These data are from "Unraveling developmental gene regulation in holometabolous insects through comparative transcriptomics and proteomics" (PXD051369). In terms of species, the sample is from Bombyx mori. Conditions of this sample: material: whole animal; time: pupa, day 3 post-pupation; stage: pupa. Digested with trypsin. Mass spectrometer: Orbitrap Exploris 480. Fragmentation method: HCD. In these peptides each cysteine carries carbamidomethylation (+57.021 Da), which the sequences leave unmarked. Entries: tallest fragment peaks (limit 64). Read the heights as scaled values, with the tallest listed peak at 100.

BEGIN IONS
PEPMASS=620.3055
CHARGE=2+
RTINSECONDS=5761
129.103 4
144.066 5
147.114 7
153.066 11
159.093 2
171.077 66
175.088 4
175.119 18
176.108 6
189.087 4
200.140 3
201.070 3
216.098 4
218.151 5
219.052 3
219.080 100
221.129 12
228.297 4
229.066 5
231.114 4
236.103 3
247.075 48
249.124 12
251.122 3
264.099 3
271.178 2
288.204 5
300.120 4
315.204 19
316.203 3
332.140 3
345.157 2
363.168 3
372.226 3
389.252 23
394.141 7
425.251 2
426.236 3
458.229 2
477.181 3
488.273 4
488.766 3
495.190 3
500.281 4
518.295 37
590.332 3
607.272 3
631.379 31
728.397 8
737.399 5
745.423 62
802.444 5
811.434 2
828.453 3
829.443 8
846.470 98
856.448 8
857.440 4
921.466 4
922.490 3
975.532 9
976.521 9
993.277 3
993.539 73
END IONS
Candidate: DMFTNLETIR
Confidence: secure
Chemical formula: C53H86N14O18S | Monoisotopic mass: 1238.5965 Da | Precursor error: -0.1 ppm | Intensity explained: 74% | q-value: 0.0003 | From protein: Uncharacterized protein (A0A8R2AQY1) | Residues whose order the peaks leave open: D1-M2
Explained peaks: 175.119 y1 | 288.204 y2 | 389.252 y3 | 518.295 y4 | 631.379 y5 | 745.423 y6 | 846.470 y7 | 993.539 y8 | 247.075 b2 | 394.141 b3 | 495.190 b4 | 271.178 y2-NH3 | 372.226 y3-NH3 | 500.281 y4-H2O | 728.397 y6-NH3 | 828.453 y7-H2O | 829.443 y7-NH3 | 975.532 y8-H2O | 976.521 y8-NH3 | 488.273 y8-H2O²⁺ | 229.066 b2-H2O | 477.181 b4-H2O | 219.080 a2 | 216.098 internal TN | 221.129 internal FT-CO | 231.114 internal FT-H2O | 249.124 internal FT | 345.157 internal FTN-H2O | 363.168 internal FTN | 458.229 internal TNLE